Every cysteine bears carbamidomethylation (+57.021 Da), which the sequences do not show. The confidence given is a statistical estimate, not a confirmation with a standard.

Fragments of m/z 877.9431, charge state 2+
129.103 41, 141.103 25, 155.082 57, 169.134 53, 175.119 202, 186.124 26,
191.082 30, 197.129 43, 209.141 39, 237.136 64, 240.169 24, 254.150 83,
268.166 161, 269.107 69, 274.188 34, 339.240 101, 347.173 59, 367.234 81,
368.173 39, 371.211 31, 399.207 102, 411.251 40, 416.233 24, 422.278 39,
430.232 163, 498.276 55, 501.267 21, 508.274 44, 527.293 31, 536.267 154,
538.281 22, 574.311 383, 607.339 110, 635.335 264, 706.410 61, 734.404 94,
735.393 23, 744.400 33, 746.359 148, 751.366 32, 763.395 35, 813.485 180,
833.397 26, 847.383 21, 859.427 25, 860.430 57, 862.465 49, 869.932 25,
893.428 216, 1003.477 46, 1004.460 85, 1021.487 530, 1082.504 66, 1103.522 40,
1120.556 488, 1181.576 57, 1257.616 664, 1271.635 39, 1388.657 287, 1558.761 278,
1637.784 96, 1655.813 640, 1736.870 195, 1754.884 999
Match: VPGLMHVQFGDYHVR (confidence 0.99)
Modified residues: none
Error: -0.3 ppm
Bond coverage: 13 of 14
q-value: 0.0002
Taxon: Streptomyces rimosus
Annotated peaks:
129.103 41 = ?, 141.103 25 = ?, 155.082 57 = internal-PG, 169.134 53 = a2, 175.119 202 = y1, 186.124 26 = ?,
191.082 30 = ?, 197.129 43 = b2, 209.141 39 = internal-HV-CO, 237.136 64 = internal-HV, 240.169 24 = ?, 254.150 83 = b3,
268.166 161 = internal-PGL, 269.107 69 = internal-MH, 274.188 34 = y2, 339.240 101 = a4, 347.173 59 = ?, 367.234 81 = b4,
368.173 39 = internal-MHV, 371.211 31 = ?, 399.207 102 = internal-PGLM, 411.251 40 = y3, 416.233 24 = ?, 422.278 39 = ?,
430.232 163 = ?, 498.276 55 = b5, 501.267 21 = ?, 508.274 44 = ?, 527.293 31 = ?, 536.267 154 = internal-PGLMH,
538.281 22 = ?, 574.311 383 = y4, 607.339 110 = a6, 635.335 264 = b6, 706.410 61 = a7, 734.404 94 = b7,
735.393 23 = ?, 744.400 33 = ?, 746.359 148 = y6, 751.366 32 = ?, 763.395 35 = ?, 813.485 180 = ?,
833.397 26 = ?, 847.383 21 = ?, 859.427 25 = ?, 860.430 57 = ?, 862.465 49 = b8, 869.932 25 = ?,
893.428 216 = y7, 1003.477 46 = y8-H2O, 1004.460 85 = y8-NH3, 1021.487 530 = y8, 1082.504 66 = ?, 1103.522 40 = y9-NH3,
1120.556 488 = y9, 1181.576 57 = b11, 1257.616 664 = y10, 1271.635 39 = ?, 1388.657 287 = y11, 1558.761 278 = y13,
1637.784 96 = ?, 1655.813 640 = y14, 1736.870 195 = ?, 1754.884 999 = parent

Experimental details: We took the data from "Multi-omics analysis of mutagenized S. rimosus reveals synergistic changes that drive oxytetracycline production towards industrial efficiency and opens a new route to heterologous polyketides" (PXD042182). Sample from Streptomyces rimosus subsp. rimosus. Experimental condition: material: cells. Peptides were produced with trypsin as the protease. Instrument: Q Exactive HF. The software merged each recognised isotope cluster into one peak at charge 1.